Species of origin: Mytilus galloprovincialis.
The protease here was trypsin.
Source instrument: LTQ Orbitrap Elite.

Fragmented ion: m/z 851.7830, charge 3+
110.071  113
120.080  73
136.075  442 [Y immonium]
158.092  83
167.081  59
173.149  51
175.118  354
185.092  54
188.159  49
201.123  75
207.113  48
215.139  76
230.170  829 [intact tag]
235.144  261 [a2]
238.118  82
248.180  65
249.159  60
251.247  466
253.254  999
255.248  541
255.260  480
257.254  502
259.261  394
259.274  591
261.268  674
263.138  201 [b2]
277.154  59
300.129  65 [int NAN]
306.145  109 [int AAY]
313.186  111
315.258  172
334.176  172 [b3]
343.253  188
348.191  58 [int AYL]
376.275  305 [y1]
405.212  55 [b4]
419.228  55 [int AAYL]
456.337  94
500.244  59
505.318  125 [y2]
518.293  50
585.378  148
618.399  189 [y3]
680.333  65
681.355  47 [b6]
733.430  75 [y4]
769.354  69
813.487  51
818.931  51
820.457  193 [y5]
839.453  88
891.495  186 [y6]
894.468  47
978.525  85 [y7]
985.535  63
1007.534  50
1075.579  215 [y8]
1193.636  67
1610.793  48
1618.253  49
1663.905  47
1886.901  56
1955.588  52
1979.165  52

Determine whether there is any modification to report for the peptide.
Yes. Modification list: a TMT 6/10/11-plex tag on K23.

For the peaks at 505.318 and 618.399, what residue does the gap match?
Gap: 113.081 | Match: leucine or isoleucine (L/I) | Residue mass: 113.084

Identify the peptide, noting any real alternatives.
1. YVAAYLLASLGGNANPSASDLEK[+229.1629] [0.99]